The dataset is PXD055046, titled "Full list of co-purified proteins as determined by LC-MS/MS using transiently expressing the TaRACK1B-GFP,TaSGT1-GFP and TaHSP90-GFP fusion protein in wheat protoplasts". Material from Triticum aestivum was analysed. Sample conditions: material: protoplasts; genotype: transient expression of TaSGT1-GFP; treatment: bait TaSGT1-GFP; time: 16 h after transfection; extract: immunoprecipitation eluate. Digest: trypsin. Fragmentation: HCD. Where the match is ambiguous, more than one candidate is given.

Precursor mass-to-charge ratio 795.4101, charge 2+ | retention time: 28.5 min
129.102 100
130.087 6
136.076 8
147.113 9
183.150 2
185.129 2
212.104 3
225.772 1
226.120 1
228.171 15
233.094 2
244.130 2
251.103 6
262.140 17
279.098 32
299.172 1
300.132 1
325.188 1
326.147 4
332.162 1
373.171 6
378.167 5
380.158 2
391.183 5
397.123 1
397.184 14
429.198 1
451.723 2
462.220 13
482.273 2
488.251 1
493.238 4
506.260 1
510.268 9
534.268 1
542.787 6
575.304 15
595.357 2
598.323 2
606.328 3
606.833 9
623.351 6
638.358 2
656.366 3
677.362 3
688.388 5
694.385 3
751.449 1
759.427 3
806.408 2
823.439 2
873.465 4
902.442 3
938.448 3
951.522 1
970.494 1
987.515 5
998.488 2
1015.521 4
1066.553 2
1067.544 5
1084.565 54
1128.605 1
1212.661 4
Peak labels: 147.113: y1 +K | 262.140: y2 +D | 391.183: y3 +E | 462.220: y4 +A | 575.304: y5 +L | 688.388: y6 +I | 759.427: y7 +A | 873.465: y8 +N | 987.515: y9 +N | 1084.565: y10 +P | 542.787: y10²⁺ | 1212.661: y11 +K | 606.833: y11²⁺ | 656.366: y12²⁺ +V | 279.098: b2 +YD | 378.167: b3 +V | 506.260: b4 +K | 902.442: b8 | 451.723: b8²⁺ | 1015.521: b9 +I | 1128.605: b10 +L | 129.102: y1-H2O | 130.087: y1-NH3 | 244.130: y2-H2O | 373.171: y3-H2O | 970.494: y9-NH3 | 1066.553: y10-H2O | 1067.544: y10-NH3 | 534.268: y10-NH3²⁺ | 598.323: y11-NH3²⁺ | 488.251: b4-H2O | 998.488: b9-NH3 | 251.103: a2 | 185.129: int. AI | 212.104: int. PN | 228.171: int. VK | 299.172: int. NAI | 300.132: int. NNA | 326.147: int. PNN | 397.184: int. PNNA | 429.198: int. LAED | 510.268: int. PNNAI | 623.351: int. PNNAIL | 136.076: imm Y
Peptide call: YDVKPNNAILAEDK [almost certain]
PTMs: none
Molecular formula: C70H112N18O24
Theoretical neutral mass: 1588.8097 Da
Mass error: -2.5 ppm
Explained intensity: 91%
Backbone bonds with an ion: 12 of 13
Precursor neutral mass: 1588.806 Da
Residues the ladder does not order: Y1-D2